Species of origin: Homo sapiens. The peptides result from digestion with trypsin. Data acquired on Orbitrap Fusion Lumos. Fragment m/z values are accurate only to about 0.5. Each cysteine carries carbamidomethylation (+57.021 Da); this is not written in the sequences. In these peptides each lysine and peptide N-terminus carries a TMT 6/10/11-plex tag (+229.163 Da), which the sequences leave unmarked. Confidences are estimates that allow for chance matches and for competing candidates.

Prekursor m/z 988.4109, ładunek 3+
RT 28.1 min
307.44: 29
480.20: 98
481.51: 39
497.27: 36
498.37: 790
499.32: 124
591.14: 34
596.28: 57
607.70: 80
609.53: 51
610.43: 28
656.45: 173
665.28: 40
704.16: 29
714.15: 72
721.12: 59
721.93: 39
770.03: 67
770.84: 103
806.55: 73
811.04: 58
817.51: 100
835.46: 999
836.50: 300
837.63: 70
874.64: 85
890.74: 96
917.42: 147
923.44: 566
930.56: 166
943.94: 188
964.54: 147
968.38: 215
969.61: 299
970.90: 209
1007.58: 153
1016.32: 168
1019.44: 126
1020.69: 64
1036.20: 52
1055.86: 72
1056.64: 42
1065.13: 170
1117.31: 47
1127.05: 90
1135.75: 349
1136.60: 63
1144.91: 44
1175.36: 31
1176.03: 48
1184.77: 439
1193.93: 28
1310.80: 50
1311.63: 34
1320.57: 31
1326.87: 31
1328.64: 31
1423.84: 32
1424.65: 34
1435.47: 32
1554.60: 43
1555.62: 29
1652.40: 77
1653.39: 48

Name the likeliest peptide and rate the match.
GQT[Phospho]PLTEGSEDLDGHS[Phospho]DPEESFAR (high, 85%); GQTPLT[Phospho]EGSEDLDGHS[Phospho]DPEESFAR (very low, 5%)
Positional isomers that this scan does not fully resolve.

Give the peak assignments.
480.20 → y4
835.46 → y7
1117.31 → y9
656.45 → y11^2+
964.54 → y17^2+
1184.77 → y21^2+
596.28 → b3
1424.65 → b11
923.44 → b15^2+
1007.58 → b16^2+
1065.13 → b17^2+
817.51 → y7-H2O
607.70 → y11-H3PO4^2+
1328.64 → y12-H3PO4
1127.05 → y20-H2O^2+
498.37 → b3-H3PO4
1016.32 → b17-H3PO4^2+
1193.93 → b20-H3PO4^2+
1310.80 → b22-H3PO4^2+
1019.44 → y9-H3PO4 or b7-NH3
1135.75 → y20^2+ or y21-H3PO4^2+
499.32 → b3-H3PO4 13C
836.50 → y7 13C

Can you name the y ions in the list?
y4, y7, y9, y11, y17 and y21.

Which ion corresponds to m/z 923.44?
The signal at m/z 923.44 is annotated b15^2+: the first 15 residues (GQTPLTEGSEDLDGH), charge 2+.